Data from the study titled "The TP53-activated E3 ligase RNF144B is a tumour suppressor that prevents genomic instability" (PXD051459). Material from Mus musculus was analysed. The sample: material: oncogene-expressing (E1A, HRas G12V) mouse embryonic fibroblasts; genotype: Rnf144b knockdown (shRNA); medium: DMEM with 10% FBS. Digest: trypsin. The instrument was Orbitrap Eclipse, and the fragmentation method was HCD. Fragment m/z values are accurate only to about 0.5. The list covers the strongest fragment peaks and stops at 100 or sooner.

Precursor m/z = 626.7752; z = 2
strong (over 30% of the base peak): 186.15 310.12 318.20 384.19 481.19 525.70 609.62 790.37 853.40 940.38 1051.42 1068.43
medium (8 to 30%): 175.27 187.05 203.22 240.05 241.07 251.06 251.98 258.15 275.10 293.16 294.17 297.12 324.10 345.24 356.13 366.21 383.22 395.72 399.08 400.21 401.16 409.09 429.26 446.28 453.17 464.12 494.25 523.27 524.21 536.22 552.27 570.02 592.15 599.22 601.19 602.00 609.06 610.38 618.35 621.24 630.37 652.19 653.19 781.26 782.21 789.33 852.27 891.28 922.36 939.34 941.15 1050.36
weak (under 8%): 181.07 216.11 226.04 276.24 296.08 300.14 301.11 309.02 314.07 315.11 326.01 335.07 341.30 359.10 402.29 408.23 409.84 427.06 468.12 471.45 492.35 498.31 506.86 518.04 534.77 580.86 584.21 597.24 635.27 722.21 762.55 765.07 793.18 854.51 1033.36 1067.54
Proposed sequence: GQQSAEEDNFK
Confidence: confident, 99%
Could also be: nothing close
Mass error: -0.7 ppm | Explained intensity: 19% | Backbone bonds with an ion: 7 of 10 | From protein: Mortality factor 4-like protein 2 (Morf4l2, Q9R0Q4) | Neutral mass: 1251.536 Da | Order taken from the database: G1-Q2, N9-K11
Interpreted peaks:
408.23  y3 +NFK
523.27  y4 +D
652.19  y5 +E
781.26  y6 +E
852.27  y7 +A
939.34  y8 +S
1067.54  y9 +Q
186.15  b2 +GQ
314.07  b3 +Q
401.16  b4 +S
601.19  b6 +AE
635.27  y5-NH3
922.36  y8-NH3
1050.36  y9-NH3
296.08  b3-H2O
297.12  b3-NH3
383.22  b4-H2O
384.19  b4-NH3
584.21  b6-NH3